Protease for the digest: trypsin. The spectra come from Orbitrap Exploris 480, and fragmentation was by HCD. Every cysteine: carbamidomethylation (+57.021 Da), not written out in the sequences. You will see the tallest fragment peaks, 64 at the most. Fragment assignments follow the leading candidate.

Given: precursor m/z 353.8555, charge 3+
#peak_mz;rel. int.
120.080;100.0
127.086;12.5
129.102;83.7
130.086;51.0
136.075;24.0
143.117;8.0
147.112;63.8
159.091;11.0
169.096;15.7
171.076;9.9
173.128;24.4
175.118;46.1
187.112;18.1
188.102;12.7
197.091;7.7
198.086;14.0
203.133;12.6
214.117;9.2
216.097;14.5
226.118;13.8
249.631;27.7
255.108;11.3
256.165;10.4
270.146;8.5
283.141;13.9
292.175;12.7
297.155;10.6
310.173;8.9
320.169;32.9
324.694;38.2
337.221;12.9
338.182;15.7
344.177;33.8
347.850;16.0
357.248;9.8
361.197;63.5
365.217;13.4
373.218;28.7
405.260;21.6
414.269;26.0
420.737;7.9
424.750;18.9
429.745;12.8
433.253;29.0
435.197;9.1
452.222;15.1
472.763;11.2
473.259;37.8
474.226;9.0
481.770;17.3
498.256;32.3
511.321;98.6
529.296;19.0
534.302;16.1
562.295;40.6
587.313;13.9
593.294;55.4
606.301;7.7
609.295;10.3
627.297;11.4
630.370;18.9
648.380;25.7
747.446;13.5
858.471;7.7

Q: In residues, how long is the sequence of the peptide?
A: It has 7 residues.

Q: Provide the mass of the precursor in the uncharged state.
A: 1058.545 Da = 3 × (m/z − 1.00728).

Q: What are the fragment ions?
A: 361.197 (y2) | 175.118 (y1) | 562.295 (b4) | 320.169 (b2) | 498.256 (y3) | 433.253 (b3) | 249.631 (y3^2+) | 136.075 (Imm-Y) | 405.260 (a3) | 534.302 (a4) | 347.850 (precursor-H2O^3+) | 452.222 (y6^2+) | 292.175 (a2) | 627.297 (y4) | 159.091 (Imm-W)

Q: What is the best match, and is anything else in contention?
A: RYIEHWR
Conf.: 0.99

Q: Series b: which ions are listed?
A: b2, b3 and b4.

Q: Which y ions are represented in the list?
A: y1, y2, y3, y4 and y6.